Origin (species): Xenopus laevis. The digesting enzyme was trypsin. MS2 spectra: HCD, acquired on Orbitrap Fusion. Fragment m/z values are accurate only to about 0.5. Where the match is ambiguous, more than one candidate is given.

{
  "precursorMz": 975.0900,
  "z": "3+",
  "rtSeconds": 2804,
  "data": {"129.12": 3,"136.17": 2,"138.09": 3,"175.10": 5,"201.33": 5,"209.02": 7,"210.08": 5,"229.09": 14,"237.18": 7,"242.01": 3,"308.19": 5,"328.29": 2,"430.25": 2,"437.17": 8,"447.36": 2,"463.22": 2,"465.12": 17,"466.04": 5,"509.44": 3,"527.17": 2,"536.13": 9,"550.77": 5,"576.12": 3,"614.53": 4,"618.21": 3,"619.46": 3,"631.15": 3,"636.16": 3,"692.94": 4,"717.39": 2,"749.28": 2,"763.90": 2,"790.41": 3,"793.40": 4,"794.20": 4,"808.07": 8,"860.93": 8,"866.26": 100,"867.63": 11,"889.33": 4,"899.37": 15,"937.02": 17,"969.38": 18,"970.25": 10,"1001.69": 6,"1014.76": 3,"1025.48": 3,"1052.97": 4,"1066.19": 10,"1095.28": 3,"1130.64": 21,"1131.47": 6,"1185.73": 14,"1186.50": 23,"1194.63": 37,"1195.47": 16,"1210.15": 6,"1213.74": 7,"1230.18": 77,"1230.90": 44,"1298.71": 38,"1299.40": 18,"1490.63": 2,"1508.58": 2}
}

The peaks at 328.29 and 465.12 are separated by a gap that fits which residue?
Between the peaks lies a gap of 136.83, matching histidine (H), for which the residue mass is 137.06.

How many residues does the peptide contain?
The peptide has 25 residues.

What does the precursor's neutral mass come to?
The calculation (m/z − 1.00728) × 3 returns 2922.248 Da.

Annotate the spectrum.
175.10  y(1)
576.12  y(6)
808.07  y(14)(2+)
937.02  y(16)(2+)
1066.19  y(18)(2+)
1130.64  y(19)(2+)
1194.63  y(20)(2+)
1230.18  y(21)(2+)
1298.71  y(22)(2+)
866.26  y(22)(3+)
899.37  y(23)(3+)
229.09  b(2)
328.29  b(3)
465.12  b(4)
536.13  b(5)
793.40  b(7)
1210.15  b(20)(2+)
430.25  y(4)-H2O
1025.48  y(9)-NH3
437.17  a(4)
1185.73  y(20)-H2O(2+) or y(20)-NH3(2+)
969.38  p-H2O(3+)
136.17  imm. Y
466.04  b(4)+i

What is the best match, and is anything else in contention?
DLVHAQEEEEEEEEGQRFYAGGSER
Probability: 99%

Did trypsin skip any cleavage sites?
1, namely after R17.

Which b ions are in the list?
b2, b3, b4, b5, b7 and b20.